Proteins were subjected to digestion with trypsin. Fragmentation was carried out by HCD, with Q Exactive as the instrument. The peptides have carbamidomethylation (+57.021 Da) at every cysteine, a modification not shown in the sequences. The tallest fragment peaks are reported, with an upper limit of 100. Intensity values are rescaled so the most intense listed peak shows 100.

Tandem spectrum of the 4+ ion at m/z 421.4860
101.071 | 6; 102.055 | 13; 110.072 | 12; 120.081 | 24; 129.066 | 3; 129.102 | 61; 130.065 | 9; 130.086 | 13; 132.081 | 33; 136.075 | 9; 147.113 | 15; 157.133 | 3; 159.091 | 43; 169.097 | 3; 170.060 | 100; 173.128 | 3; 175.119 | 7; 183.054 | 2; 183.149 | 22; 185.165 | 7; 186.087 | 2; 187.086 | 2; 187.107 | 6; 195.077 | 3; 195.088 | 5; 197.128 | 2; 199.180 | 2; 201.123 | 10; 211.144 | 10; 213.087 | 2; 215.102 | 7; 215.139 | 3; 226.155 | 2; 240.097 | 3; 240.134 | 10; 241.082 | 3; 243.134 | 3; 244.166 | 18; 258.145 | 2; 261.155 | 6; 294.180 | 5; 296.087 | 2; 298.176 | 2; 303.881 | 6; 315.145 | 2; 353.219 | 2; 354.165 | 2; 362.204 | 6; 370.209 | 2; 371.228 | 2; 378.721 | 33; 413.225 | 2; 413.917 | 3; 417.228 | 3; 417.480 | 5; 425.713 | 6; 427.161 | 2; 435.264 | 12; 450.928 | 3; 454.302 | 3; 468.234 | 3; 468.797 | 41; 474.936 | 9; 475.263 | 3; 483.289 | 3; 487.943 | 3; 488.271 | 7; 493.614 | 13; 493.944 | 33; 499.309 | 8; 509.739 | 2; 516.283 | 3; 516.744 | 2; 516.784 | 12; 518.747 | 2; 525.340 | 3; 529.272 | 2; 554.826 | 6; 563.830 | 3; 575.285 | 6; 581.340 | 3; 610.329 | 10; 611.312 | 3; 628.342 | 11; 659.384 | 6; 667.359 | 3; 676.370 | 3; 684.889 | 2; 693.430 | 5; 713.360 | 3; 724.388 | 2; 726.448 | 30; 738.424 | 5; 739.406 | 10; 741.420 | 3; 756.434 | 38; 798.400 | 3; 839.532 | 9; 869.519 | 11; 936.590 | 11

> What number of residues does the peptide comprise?
13 residues long.

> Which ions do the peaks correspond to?
101.071 (Imm-Q), 102.055 (Imm-E), 129.102 (y1-H2O), 130.086 (y1-NH3), 147.113 (y1), 159.091 (Imm-W), 187.086 (y3-NH3++), 261.155 (y2), 315.145 (b2), 353.219 (int LEK-H2O), 370.209 (y6-NH3++), 371.228 (int LEK), 378.721 (y6++), 413.917 (y10+++), 417.228 (p-NH3++++), 417.480 (p-NH3++++ 13C), 427.161 (b3-NH3), 435.264 (y7++), 474.936 (b11+++), 499.309 (y8++), 529.272 (y4-NH3), 554.826 (y9-H2O++), 563.830 (y9++), 610.329 (int PLREN), 659.384 (y5), 684.889 (y11++), 738.424 (y6-H2O), 739.406 (y6-NH3), 756.434 (y6), 869.519 (y7)

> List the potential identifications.
WQELEKLPLRENK, 99%